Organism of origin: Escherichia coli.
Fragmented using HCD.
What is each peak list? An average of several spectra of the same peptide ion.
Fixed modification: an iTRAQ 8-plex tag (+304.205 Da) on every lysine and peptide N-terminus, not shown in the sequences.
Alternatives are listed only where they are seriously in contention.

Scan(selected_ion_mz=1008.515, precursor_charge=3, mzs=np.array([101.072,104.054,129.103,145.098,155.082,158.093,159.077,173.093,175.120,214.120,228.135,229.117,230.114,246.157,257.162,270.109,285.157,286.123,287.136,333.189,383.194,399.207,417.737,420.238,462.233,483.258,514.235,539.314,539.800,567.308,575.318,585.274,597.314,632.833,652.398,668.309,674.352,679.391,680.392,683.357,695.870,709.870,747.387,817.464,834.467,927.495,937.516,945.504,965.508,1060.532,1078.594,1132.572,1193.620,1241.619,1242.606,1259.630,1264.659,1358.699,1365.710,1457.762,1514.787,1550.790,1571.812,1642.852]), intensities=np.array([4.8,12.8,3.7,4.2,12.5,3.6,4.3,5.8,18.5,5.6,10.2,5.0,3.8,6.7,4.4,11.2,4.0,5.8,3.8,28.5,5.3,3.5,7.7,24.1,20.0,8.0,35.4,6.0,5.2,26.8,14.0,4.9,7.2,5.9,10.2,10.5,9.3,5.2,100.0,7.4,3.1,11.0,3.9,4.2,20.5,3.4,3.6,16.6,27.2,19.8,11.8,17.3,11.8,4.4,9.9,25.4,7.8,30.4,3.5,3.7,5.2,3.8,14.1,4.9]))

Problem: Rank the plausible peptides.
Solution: DFLPGM[+15.9949]LDATAGGVVQADEQLLESAR
ID confidence: almost certain, 99%
Competing matches: none

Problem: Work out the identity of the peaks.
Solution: 101.07 [imm. Q] | 104.05 [imm. M] | 145.10 [int. AT-CO] | 155.08 [int. PG] | 158.09 [y1-NH3+] | 159.08 [int. SA] | 173.09 [int. AT] | 175.12 [y1+] | 214.12 [int. GGV] | 228.14 [int. VQ] | 229.12 [int. LD] | 230.11 [int. TAG] | 246.16 [y2+] | 285.16 [int. AGGV] | 287.14 [int. TAGG] | 333.19 [y3+] | 420.24 [b1+] | 462.23 [y4+] | 539.31 [a2+] | 567.31 [b2+] | 575.32 [y5+] | 652.40 [a3+] | 680.39 [b3+] | 834.47 [b5+] | 927.50 [y8-H2O+] | 945.50 [y8+] | 1060.53 [y9+] | 1241.62 [y11-H2O+] | 1242.61 [y11-NH3+] | 1259.63 [y11+] | 1358.70 [y12+] | 1457.76 [y13+] | 1514.79 [y14+] | 1571.81 [y15+] | 1642.85 [y16+]

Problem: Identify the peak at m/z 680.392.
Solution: The signal at m/z 680.392 corresponds to b3+, namely the first 3 residues (DFL), charge 1+.

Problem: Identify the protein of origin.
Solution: Uncharacterized Nudix hydrolase YfcD (yfcD, P65556), residues 61 to 86.

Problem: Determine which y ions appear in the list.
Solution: y1, y2, y3, y4, y5, y8, y9, y11, y12, y13, y14, y15 and y16.